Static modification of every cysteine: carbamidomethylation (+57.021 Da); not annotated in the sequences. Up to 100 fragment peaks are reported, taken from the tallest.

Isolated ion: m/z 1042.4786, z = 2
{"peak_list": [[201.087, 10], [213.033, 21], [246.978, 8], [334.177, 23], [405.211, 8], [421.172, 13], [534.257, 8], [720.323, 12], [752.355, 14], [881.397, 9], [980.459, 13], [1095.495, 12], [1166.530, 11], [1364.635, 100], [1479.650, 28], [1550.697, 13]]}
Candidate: LGYAEADPTADVEGYDAAQK
Probability: 99%
Formula: C90H134N22O35
Calculated mass: 2082.9382 Da
Precursor mass error: +2.1 ppm
Matched intensity: 90%
Backbone bonds with an ion: 10 of 19
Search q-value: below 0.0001
Measured neutral mass: 2082.943 Da
Stretches of unproven order: L1-Y3, P8-T9, G14-K20
Explained peaks: 201.09: internal AE | 334.18: b3 | 405.21: b4 | 421.17: internal GYAE | 534.26: b5 | 720.32: b7 | 752.36: y7 | 881.40: y8 | 980.46: y9 | 1095.50: y10 | 1166.53: y11 | 1364.64: y13 | 1479.65: y14 | 1550.70: y15

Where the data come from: The specimen is from Microbacterium sp. The sample: strain: Viu2A. Protein digestion was performed with trypsin. Source instrument: Q Exactive HF.